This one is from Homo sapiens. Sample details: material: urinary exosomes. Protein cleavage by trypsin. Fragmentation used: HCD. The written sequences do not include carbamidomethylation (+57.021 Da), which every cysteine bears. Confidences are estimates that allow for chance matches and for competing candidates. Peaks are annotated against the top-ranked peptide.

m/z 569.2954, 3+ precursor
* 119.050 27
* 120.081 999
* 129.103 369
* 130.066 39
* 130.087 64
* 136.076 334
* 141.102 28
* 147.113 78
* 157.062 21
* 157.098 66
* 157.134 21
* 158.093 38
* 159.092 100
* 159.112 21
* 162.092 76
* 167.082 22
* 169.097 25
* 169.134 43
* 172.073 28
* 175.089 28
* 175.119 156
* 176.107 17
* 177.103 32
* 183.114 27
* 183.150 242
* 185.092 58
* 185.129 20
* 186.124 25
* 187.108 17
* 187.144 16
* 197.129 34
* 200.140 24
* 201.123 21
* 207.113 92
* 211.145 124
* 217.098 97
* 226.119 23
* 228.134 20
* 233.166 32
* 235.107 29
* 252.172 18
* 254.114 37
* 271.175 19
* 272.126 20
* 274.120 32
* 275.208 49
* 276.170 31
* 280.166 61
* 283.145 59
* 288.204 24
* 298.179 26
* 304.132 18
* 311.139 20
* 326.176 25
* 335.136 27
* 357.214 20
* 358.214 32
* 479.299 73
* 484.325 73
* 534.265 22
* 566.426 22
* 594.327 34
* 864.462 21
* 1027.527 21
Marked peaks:
* 147.113 = y1 +K
* 275.208 = y2 +K
* 479.299 = y4 +GF
* 594.327 = y5 +D
* 864.462 = y8 +GNV
* 1027.527 = y9 +Y
* 235.107 = b2 +FS
* 129.103 = y1-H2O
* 130.087 = y1-NH3
* 217.098 = b2-H2O
* 304.132 = b3-H2O
* 207.113 = a2
* 157.098 = int. SP-CO
* 167.082 = int. SP-H2O
* 172.073 = int. GN
* 183.150 = int. PI-CO
* 185.092 = int. SP
* 211.145 = int. PI
* 254.114 = int. SSP-H2O
* 272.126 = int. SSP
* 276.170 = int. FK
* 280.166 = int. SPI-H2O
* 283.145 = int. FY-CO
* 298.179 = int. SPI
* 311.139 = int. FY
* 335.136 = int. YGN
* 358.214 = int. PIF
* 120.081 = F immonium
* 136.076 = Y immonium
Candidate: FSSPIFYGNVDGFKK
Probability correct: 0.99
Molecular formula: C82H116N18O22; Calculated mass: 1704.8512 Da; Error: +7.7 ppm; Backbone bonds with an ion: 7 of 14; From protein: Pendrin (SLC26A4, O43511); Organism: Homo sapiens; Neutral mass: 1704.864 Da; Order not fixed by the main ion series: F1-S2, S3-F6, G8-V10, G12-F13